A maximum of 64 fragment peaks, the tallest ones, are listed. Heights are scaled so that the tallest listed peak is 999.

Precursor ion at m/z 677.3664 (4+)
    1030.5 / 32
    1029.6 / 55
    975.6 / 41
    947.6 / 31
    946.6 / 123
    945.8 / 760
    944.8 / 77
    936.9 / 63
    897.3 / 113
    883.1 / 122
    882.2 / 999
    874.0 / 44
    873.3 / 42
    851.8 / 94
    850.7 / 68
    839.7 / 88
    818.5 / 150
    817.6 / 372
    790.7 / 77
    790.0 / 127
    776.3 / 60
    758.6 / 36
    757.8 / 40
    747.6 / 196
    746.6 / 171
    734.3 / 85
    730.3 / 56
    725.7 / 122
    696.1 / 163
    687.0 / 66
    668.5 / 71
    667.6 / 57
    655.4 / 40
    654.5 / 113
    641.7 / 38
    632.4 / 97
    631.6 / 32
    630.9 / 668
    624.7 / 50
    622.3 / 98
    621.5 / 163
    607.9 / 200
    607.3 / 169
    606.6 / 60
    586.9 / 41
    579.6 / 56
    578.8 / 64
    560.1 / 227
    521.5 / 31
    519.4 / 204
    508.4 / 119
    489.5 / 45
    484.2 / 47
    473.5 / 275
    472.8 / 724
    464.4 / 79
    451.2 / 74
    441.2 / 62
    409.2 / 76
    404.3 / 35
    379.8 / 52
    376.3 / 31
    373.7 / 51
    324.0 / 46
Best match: unidentified

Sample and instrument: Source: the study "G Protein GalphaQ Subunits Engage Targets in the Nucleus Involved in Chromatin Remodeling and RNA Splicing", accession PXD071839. This sample is of Homo sapiens origin. Recorded for this sample: strain: HEK293A; material: cells; extract: streptavidin pulldown of biotinylated proteins; multiplexed conditions: Galphaq(Q209L)-TurboID, Galphaq(wild type)-TurboID, TurboID-CaaX control. Enzymatic digestion was performed using trypsin. Data were collected with CID fragmentation on Orbitrap Fusion. Low-resolution MS/MS; allow 0.5 m/z on fragment masses.